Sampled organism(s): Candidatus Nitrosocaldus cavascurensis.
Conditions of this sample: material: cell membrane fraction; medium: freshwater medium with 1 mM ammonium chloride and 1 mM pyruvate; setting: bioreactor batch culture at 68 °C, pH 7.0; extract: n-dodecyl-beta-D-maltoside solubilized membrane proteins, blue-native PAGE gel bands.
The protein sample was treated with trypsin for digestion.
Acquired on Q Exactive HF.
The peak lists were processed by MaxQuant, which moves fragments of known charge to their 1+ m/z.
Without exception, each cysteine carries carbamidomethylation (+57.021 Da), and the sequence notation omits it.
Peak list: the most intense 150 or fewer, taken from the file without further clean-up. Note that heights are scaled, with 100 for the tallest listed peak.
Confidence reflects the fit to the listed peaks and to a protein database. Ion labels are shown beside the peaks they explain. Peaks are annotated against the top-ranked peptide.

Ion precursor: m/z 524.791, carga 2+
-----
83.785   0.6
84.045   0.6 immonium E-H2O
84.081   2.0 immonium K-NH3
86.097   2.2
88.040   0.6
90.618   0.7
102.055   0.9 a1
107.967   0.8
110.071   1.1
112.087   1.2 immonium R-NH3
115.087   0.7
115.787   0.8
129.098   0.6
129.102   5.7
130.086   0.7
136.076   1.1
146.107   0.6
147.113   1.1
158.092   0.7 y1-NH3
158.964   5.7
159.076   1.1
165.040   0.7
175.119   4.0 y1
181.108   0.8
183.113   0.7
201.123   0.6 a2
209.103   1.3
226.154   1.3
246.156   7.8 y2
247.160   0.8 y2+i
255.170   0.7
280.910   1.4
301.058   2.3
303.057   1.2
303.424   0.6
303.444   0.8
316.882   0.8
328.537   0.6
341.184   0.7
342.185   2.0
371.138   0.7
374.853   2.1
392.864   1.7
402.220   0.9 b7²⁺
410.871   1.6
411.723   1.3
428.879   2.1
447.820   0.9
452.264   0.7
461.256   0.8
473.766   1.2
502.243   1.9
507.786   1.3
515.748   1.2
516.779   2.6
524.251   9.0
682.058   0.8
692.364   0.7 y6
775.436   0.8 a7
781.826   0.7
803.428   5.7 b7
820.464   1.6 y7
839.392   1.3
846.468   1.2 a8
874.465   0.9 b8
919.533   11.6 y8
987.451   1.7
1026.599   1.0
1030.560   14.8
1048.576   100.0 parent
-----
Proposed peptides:
- EVKPVVEAR with a sodium ion in place of a proton (+21.982 Da) (unlocalised) (prob. 90%)
From protein: Putative cytochrome b/b6 (petB, A0A2K5AP22) | Protein's organism: Candidatus Nitrosocaldus | Neutral mass: 1047.567 Da